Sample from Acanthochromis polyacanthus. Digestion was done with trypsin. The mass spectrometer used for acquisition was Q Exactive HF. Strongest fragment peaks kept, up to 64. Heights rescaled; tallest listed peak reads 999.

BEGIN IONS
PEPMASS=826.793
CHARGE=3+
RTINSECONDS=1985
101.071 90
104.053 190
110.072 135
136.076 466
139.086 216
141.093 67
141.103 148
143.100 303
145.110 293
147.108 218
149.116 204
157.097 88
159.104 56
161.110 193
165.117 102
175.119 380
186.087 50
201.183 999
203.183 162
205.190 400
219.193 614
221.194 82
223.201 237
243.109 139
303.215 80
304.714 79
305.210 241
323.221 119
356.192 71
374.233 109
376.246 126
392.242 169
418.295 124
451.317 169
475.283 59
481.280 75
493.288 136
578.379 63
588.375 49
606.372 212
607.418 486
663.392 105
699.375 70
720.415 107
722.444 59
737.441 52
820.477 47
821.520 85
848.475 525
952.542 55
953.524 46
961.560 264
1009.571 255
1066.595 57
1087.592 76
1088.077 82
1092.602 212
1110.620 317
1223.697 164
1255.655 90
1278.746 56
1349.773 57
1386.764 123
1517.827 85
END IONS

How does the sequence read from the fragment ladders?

The neutral mass of the precursor (m/z 826.793, 3+) is 2477.357 Da.

y series, C-terminal end first, starting from the mass of water plus a proton (19.018):
y1 175.119: +156.101 = R
y2 607.418: +432.299 = K(+304.21)
y3 722.444: +115.026 = D
y4 821.520: +99.076 = V
y5 952.542: +131.022 = M
y6 1009.571: +57.029 = G
y7 1110.620: +101.049 = T
y8 1223.697: +113.077 = L/I
y9 1386.764: +163.067 = Y
From the last y ion up to MH+: 1091.60 = a gap of unknown composition

b series from the N-terminal end, starting value H+ (1.007):
b1 392.242: +391.235 = S with the terminal +304.21
b2 493.288: +101.046 = T
b3 606.372: +113.084 = L/I
b4 663.392: +57.020 = G
b5 720.415: +57.023 = G
b6 848.475: +128.060 = Q
b7 961.560: +113.085 = L/I
b8 1092.602: +131.042 = M
b9 1255.655: +163.053 = Y

The peptide comes out as [iTRAQ8plex]-STIGGQIMYLTGMVDK[iTRAQ8plex]R, calculated mass 2477.360 Da. The ladders do not distinguish L from I.

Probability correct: 99%
Explained peaks:
* 101.071 = imm Q
* 104.053 = imm M
* 136.076 = imm Y
* 175.119 = y1
* 186.087 = internal-GQ
* 243.109 = internal-GGQ
* 305.210 = intact tag
* 356.192 = internal-IGGQ
* 392.242 = b1
* 475.283 = b2-18
* 493.288 = b2
* 578.379 = a3
* 588.375 = b3-18
* 606.372 = b3
* 607.418 = y2
* 663.392 = b4
* 720.415 = b5
* 722.444 = y3
* 820.477 = a6
* 821.520 = y4
* 848.475 = b6
* 952.542 = y5
* 961.560 = b7
* 1009.571 = y6
* 1092.602 = b8
* 1110.620 = y7
* 1223.697 = y8
* 1255.655 = b9
* 1386.764 = y9
* 1517.827 = y10